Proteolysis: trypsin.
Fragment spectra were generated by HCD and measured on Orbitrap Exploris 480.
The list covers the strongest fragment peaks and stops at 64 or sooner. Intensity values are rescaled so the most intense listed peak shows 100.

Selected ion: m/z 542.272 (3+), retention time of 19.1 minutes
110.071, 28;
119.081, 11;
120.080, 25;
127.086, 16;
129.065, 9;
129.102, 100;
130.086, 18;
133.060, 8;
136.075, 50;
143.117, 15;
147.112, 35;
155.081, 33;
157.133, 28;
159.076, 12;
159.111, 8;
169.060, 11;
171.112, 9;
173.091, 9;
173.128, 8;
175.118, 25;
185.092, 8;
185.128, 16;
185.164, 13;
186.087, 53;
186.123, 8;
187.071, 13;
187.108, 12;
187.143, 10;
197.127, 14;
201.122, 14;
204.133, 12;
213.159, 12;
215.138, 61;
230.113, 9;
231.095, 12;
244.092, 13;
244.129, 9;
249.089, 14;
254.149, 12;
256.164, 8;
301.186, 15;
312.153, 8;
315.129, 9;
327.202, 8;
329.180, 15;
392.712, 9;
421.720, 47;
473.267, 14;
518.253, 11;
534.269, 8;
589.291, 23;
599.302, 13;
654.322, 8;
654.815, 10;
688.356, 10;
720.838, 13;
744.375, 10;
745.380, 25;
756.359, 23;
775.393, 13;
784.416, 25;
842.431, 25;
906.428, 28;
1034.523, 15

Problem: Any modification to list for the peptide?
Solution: The answer is no.

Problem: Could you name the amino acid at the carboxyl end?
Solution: The residue is arginine (R).

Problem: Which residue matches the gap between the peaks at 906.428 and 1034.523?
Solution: Gap 128.095: lysine (K), residue mass 128.095.

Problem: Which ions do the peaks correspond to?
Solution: 175.118 [y1]; 775.393 [y6]; 906.428 [y7]; 1034.523 [y8]; 599.302 [y9++]; 720.838 [y11++]; 756.359 [y12++]; 185.128 [b2]; 654.322 [y10-H2O++]; 654.815 [y10-NH3++]; 157.133 [a2]; 315.129 [internal ADQ]; 136.075 [Imm-Y]

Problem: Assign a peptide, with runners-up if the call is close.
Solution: IADQYKMEEDKVR 0.99

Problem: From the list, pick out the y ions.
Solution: y1, y6, y7, y8, y9, y11 and y12.

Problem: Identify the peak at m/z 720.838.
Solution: The identity of the m/z 720.838 peak is y11++: the last 11 residues (DQYKMEEDKVR), charge 2+.

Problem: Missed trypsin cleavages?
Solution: 2 found, after K6 and K11.